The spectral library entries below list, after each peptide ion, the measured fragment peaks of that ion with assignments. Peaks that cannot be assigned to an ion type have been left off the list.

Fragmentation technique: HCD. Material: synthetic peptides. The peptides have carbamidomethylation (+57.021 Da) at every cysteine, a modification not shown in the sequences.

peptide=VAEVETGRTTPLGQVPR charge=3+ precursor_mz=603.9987
143.118 25 a2
171.113 46 b2
173.093 1 int. AE-28
183.149 2 int. PL-28
201.088 4 int. AE
201.123 4 int. EV-28
211.108 1 int. EV-18
211.144 1 int. PL
229.118 4 int. EV
300.155 35 b3
371.231 8 a4
383.732 38 y7^2
399.224 11 b4
421.721 2 b8^2
429.199 3 int. AEVE
434.256 3 y8^2
463.241 3 b9-18^2
472.247 3 b9^2
499.301 3 y4
513.765 14 b10-18^2
522.770 10 b10^2
528.267 4 b5
547.296 4 y15^3
556.320 18 y5
562.292 3 b11-18^2
570.974 2 y16^3
571.306 3 y16^3 13C
591.342 17 y11^2
597.994 9 precursor-18^3
611.308 1 b6-18
627.836 2 b12^2
629.315 2 b6
641.865 38 y12^2
669.407 5 y6
697.385 4 y13-18^2
706.386 91 y13^2
755.921 70 y14^2
766.458 36 y7
811.437 9 y15-18^2
820.443 100 y15^2
846.952 1 y16-18^2
847.455 1 y16-17^2
855.961 42 y16^2
943.491 1 b9
1044.534 10 b10
Match confidence: very high, 99%